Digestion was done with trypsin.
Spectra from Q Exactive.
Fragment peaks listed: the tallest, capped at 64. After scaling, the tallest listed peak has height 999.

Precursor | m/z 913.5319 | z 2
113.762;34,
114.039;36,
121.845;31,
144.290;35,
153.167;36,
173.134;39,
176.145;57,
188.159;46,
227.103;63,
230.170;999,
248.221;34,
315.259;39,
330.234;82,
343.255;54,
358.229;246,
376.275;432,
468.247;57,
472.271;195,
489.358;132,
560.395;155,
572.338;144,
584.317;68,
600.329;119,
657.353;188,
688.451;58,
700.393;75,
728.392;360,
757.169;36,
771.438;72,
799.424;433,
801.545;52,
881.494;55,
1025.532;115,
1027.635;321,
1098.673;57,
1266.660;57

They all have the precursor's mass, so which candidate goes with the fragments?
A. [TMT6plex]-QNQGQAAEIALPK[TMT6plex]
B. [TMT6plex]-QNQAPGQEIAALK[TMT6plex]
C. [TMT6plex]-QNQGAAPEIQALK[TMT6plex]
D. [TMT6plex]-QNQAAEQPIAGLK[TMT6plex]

Option: C; peptide: [TMT6plex]-QNQGAAPEIQALK[TMT6plex].

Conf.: high, 99%
Ions assigned: int. PE at 227.103, intact tag at 230.170, a1 at 330.234, b1 at 358.229, y1 at 376.275, int. PEIQ at 468.247, b2 at 472.271, y2 at 489.358, y3 at 560.395, a3 at 572.338, b3 at 600.329, b4 at 657.353, y4 at 688.451, a5 at 700.393, b5 at 728.392, b6 at 799.424, y5 at 801.545, y7 at 1027.635, y8 at 1098.673, b10 at 1266.660